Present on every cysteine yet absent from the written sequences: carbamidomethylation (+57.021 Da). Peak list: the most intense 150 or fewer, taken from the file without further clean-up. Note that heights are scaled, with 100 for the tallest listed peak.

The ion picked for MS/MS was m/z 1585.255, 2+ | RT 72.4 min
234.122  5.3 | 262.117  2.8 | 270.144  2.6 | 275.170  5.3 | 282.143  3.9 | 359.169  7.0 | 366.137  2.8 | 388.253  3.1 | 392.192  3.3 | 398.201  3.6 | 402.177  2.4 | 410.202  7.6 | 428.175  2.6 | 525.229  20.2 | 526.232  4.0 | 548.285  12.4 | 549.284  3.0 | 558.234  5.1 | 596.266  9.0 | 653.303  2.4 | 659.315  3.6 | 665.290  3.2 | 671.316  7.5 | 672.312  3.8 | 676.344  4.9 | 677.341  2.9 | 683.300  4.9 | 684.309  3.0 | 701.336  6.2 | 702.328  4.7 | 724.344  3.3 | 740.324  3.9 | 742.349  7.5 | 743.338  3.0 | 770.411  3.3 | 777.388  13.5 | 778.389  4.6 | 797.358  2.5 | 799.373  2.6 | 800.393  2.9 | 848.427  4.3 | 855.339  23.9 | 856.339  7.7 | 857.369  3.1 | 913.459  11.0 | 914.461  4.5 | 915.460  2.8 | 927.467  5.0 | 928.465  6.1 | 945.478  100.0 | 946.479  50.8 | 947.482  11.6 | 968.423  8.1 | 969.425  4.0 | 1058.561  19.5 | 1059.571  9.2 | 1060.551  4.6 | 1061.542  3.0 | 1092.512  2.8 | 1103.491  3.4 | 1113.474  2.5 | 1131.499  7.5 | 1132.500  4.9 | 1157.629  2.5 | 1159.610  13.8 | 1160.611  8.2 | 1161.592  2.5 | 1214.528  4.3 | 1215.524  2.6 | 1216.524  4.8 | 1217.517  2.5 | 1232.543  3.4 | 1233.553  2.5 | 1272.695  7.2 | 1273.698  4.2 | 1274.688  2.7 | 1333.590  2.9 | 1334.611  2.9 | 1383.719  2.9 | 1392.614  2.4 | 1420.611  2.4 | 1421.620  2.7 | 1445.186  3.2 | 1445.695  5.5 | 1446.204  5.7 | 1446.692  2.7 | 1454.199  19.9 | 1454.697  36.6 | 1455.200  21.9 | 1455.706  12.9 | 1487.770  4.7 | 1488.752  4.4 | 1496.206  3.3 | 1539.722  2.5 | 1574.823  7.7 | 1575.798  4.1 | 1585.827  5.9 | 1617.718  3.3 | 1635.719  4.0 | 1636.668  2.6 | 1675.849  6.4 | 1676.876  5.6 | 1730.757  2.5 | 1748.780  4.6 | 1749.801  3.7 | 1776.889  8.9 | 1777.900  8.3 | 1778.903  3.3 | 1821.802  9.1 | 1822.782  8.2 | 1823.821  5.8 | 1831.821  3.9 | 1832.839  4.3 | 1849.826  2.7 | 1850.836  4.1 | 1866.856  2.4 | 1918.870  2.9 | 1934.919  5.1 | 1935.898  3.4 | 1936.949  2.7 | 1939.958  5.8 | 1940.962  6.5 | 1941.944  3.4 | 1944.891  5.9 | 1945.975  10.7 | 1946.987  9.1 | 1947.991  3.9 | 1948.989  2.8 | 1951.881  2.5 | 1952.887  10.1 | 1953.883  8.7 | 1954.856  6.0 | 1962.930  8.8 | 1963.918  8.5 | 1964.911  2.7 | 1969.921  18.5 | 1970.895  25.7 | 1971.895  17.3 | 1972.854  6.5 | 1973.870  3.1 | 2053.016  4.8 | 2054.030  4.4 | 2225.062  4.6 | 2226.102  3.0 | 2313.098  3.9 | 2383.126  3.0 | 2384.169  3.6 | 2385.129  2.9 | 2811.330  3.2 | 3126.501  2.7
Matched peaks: 275.170 = y3 +AGK, 388.253 = y4 +L, 548.285 = y5 +C, 676.344 = y6 +Q, 777.388 = y7 +T, 848.427 = y8 +A, 945.478 = y9 +P, 1058.561 = y10 +L, 1159.610 = y11 +T, 1272.695 = y12 +L, 1487.770 = y14 +SQ, 1574.823 = y15 +S, 1675.849 = y16 +T, 1776.889 = y17 +T, 1939.958 = y18 +Y, 2053.016 = y19 +L, 2225.062 = y21 +GD, 2383.126 = y23 +AS, 1454.199 = y28²⁺, 262.117 = b2 +NF, 359.169 = b3 +P, 671.316 = b6 +PSQ, 857.369 = b8 +DA, 1392.614 = b13, 659.315 = y6-NH3, 927.467 = y9-H2O, 928.465 = y9-NH3, 1383.719 = y13-NH3, 1445.186 = y28-H2O²⁺, 653.303 = b6-H2O, 234.122 = a2, 270.144 = PAT internal, 282.143 = PPS internal, 398.201 = PATQ internal, 402.177 = QCL internal, 410.202 = PPSQ internal, 428.175 = PSQD internal, 525.229 = PPSQD internal, 558.234 = PATQC internal, 596.266 = PPSQDA internal, 526.232 = PPSQD internal+i, 549.284 = y5+i, 778.389 = y7+i, 946.479 = y9+i, 947.482 = y9+2i, 1059.571 = y10+i, 1160.611 = y11+i, 1273.698 = y12+i, 1445.695 = y28-H2O²⁺+i, 1446.204 = y28-H2O²⁺+2i, 1454.697 = y28²⁺+i, 1455.200 = y28²⁺+2i, 1455.706 = y28²⁺+3i, 1777.900 = y17+i, 1778.903 = y17+2i, 1940.962 = y18+i, 2054.030 = y19+i
Ranking:
1. NFPPSQDASGDLYTTSSQLTLPATQCLAGK with an M+1 precursor: likely
Measured neutral mass: 3168.495 Da (M+1 peak)

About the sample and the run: Organism of origin: Homo sapiens. The sample: material: saliva. The protease used was trypsin. The measurements used Q Exactive as the mass spectrometer and HCD for fragmentation.